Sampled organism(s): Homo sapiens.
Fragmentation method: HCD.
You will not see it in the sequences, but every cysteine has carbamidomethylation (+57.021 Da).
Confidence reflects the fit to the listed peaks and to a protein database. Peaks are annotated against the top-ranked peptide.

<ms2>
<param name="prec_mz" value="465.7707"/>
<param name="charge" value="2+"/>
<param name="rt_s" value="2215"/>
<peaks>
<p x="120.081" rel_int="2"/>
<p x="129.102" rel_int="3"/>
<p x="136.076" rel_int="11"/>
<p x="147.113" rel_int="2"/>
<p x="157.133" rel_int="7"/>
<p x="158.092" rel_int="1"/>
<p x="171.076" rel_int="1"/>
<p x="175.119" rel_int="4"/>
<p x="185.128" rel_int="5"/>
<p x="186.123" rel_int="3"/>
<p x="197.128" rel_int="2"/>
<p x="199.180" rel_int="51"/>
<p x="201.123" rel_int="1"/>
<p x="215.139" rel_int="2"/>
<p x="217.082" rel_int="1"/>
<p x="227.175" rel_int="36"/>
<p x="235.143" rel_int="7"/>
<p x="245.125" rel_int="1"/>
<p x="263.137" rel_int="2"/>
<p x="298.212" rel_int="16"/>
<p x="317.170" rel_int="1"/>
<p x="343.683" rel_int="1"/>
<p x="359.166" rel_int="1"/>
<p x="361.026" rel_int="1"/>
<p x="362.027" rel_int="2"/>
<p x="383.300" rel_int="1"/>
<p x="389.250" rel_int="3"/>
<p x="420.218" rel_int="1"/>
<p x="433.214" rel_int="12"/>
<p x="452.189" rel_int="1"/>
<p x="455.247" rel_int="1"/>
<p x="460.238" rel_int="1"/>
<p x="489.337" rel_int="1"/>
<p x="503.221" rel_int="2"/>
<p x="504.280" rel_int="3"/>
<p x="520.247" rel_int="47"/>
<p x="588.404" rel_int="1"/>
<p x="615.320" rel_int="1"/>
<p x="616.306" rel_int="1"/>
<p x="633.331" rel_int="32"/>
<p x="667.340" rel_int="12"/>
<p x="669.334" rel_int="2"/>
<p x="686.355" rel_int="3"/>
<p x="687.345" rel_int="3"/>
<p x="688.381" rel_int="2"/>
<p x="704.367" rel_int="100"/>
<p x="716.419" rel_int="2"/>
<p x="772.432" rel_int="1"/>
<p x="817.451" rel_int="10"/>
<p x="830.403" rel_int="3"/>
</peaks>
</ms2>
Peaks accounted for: 175.119 y1; 433.214 y4; 520.247 y5; 633.331 y6; 317.170 y6^2+; 704.367 y7; 817.451 y8; 227.175 b2; 298.212 b3; 158.092 y1-NH3; 245.125 y2-NH3; 359.166 y3-NH3; 503.221 y5-NH3; 615.320 y6-H2O; 616.306 y6-NH3; 686.355 y7-H2O; 687.345 y7-NH3; 343.683 y7-H2O^2+; 199.180 a2; 157.133 int LA-CO; 185.128 int LA; 201.123 int LS
Plausible peptides:
  LLALSGNSR, probability 0.99
Modified residues: none; Chemical formula: C39H71N13O13; Calculated monoisotopic mass: 929.5294 Da; Matched intensity: 81%; Backbone bonds with an ion: 6 of 8; Organism: Homo sapiens; Neutral mass: 929.527 Da; Order not fixed by the main ion series: G6-S8